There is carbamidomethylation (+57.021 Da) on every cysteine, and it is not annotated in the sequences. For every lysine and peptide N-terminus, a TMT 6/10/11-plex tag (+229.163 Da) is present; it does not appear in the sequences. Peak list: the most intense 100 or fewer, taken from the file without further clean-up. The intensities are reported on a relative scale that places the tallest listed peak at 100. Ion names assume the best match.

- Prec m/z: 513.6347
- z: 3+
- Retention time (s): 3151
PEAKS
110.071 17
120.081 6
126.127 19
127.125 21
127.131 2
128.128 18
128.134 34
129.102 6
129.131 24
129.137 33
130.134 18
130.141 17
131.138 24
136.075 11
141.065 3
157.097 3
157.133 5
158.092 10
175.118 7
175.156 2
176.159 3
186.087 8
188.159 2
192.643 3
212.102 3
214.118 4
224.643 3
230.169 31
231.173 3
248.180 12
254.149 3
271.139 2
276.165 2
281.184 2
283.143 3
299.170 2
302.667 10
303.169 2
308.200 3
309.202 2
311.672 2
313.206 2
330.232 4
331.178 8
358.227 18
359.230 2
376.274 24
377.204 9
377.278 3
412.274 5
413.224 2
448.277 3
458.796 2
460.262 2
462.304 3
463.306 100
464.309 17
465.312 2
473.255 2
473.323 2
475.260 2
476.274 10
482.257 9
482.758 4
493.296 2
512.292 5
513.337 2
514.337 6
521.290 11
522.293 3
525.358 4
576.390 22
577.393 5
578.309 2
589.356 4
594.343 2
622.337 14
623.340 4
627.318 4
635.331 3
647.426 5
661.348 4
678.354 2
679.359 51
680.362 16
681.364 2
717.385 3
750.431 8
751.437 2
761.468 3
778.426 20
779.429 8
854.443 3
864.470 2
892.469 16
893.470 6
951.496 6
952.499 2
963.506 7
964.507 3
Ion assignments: 376.274 y1, 463.306 y2, 576.390 y3, 647.426 y4, 761.468 y5, 358.227 b1, 521.290 b2, 622.337 b3, 679.359 b4, 778.426 b5, 892.469 b6, 963.506 b7, 661.348 b4-H2O, 330.232 a1, 493.296 a2, 594.343 a3, 750.431 a5, 864.470 a6, 129.102 internal-GV-CO, 157.097 internal-GV, 158.092 internal-NA-CO, 186.087 internal-NA, 214.118 internal-VN, 271.139 internal-GVN, 299.170 internal-NAI, 136.075 imm Y, 230.169 intact tag, 126.127 reporter, 127.125 reporter, 127.131 reporter, 128.128 reporter, 128.134 reporter, 129.131 reporter, 129.137 reporter, 130.134 reporter, 130.141 reporter, 131.138 reporter, 231.173 intact tag M+1, 359.230 b1 M+1, 377.278 y1 M+1, 464.309 y2 M+1, 465.312 y2 M+2, 522.293 b2 M+1, 577.393 y3 M+1, 623.340 b3 M+1, 680.362 b4 M+1, 681.364 b4 M+2, 751.437 a5 M+1, 779.429 b5 M+1, 893.470 b6 M+1, 964.507 b7 M+1
Sequence: QYTGVNAISK
Chance of being right: 0.99
Modified residues: only the fixed ones | Formula: C63[13C]8H117N15[15N]2O20 | Precursor error: -3.1 ppm | Intensity explained: 77% | Species: Mus musculus | Precursor neutral mass: 1537.882 Da

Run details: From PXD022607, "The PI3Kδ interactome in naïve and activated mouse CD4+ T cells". Origin (species): Mus musculus. Experimental condition: material: CD4+ T cell blasts; extract: streptavidin affinity purification; mixed: p110δ-AviTag vs control pull-down, unstimulated vs TCR-stimulated. Peptides were generated by digestion with trypsin. Peptides were fragmented with HCD and the spectra were recorded on Q Exactive Plus.